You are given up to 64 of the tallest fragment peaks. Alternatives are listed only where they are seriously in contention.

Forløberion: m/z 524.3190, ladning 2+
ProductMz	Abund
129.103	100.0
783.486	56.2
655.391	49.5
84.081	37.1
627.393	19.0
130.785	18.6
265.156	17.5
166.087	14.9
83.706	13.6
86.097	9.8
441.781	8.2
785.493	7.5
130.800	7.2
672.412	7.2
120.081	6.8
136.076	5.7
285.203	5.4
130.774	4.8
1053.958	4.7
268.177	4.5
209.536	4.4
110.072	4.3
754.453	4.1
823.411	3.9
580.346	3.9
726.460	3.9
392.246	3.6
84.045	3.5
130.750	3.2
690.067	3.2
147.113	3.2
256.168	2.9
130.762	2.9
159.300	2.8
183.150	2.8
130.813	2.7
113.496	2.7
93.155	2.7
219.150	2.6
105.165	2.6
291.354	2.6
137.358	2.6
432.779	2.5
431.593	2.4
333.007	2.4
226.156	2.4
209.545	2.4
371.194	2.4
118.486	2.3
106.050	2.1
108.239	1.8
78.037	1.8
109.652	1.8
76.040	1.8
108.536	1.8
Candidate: KRPSSVKVF (high, 98%)
PTMs: none
Formula: C48H82N14O12
Theoretical neutral mass: 1046.6237 Da
Mass error: -0.2 ppm
Cleavages seen: 4 of 8
From protein: Heterogeneous nuclear ribonucleoprotein L (HNRNPL, P14866)
Location: 527-535
Order not fixed by the main ion series: K1-R2, P3-V6
Assignments:
- y(1), 166.087
- y(2), 265.156
- b(2), 285.203
- b(6), 655.391
- b(7), 783.486
- b(7)++, 392.246
- b(8)++, 441.781
- b(2)-NH3, 268.177
- b(8)-H2O++, 432.779
- a(6), 627.393
- internal PSSV, 371.194
- imm. K-NH3, 84.081
- imm. F, 120.081

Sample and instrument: In terms of species, the sample is from Homo sapiens. Sample details: material: leukemic blasts; clinical group: acute myeloid leukemia; extract: MHC class I peptides. The peptides were analyzed without enzymatic digestion. Instrument for these spectra: Q Exactive HF.